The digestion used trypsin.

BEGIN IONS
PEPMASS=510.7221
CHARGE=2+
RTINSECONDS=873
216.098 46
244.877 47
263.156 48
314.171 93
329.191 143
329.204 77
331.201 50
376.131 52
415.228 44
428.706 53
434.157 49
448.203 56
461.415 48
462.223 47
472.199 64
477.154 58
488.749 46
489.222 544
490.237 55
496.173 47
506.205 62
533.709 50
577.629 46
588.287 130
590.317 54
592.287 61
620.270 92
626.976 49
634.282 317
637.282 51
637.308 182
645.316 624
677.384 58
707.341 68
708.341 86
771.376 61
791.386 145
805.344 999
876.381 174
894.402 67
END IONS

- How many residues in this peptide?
  A total of 9 residues.

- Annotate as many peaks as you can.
  329.191 y3
489.222 y4
588.287 y5
645.316 y6
805.344 y7
876.381 y8
216.098 b2
376.131 b3
472.199 y4-NH3

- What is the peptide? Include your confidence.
  * [Carbamidomethyl]-SAC[Carbamidomethyl]GVC[Carbamidomethyl]PGR	0.85
* anything else	0.15